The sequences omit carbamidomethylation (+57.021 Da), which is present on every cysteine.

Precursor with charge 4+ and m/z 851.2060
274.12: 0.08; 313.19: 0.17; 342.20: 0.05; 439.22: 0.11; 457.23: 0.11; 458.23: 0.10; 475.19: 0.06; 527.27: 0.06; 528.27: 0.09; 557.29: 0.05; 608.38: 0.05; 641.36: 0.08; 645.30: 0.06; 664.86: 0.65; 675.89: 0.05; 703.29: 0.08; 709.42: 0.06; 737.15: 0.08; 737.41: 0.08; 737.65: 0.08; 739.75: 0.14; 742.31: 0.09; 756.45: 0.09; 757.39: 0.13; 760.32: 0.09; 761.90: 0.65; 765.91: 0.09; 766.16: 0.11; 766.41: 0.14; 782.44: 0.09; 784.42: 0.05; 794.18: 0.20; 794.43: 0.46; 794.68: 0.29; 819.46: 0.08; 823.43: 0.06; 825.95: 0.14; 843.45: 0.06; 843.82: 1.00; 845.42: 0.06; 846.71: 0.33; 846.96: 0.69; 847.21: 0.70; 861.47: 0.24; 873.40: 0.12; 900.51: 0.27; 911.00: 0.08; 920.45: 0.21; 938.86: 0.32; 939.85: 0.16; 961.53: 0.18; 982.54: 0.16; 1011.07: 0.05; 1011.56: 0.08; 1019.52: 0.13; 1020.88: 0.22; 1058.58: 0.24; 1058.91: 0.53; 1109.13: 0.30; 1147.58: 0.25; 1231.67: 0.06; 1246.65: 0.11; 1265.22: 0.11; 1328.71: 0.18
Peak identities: y7 756.45; y14^2+ 761.90; y15^2+ +K 825.95; y16^2+ +A 861.47; y17^2+ +V 911.00; y18^2+ +T 961.53; y18^3+ 641.36; y19^2+ +V 1011.07; y21^2+ +PV 1109.13; y21^3+ 739.75; y22^3+ +K 782.44; y24^2+ +PS 1265.22; y24^3+ 843.82; y26^3+ +GL 900.51; y27^3+ +D 938.86; y28^3+ +M 982.54; y29^3+ +D 1020.88; y29^4+ 765.91; y30^3+ +L 1058.58; y30^4+ 794.18; b3 +EVL 342.20; b4 +D 457.23; b6 +MD 703.29; b7 +G 760.32; b8 +L 873.40; b4-H2O 439.22; b7-H2O 742.31; a8 845.42; p-H2O^4+ 846.71; p-NH3^4+ 846.96; internal PSK 313.19; internal LDMD 475.19; internal PSKPVV 608.38; y29^4+ isotope 766.16; y30^4+ isotope 794.43; y30^4+ 2nd isotope 794.68; p-NH3^4+ isotope 847.21; y30^3+ isotope 1058.91
Candidate: EVLDMDGLPSKPVVTVAKPTARPEDVGIPQSR
Confidence: very strong
PTMs: none
Monoisotopic mass: 3400.8024 Da
Mass error: -2.2 ppm
Matched intensity: 74%
Cleavages seen: 16 of 31
Species: Myxococcus xanthus
Order not fixed by the main ion series: E1-V2, P9-S10, P12-V13, P19-D25, V26-R32

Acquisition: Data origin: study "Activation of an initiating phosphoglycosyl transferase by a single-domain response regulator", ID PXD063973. The sample analysed here came from Myxococcus xanthus DK 1622. Experimental condition: strain: DK1622 background; material: cells. The protease used was trypsin. Instrument: Orbitrap Exploris 480 (fragmentation by HCD).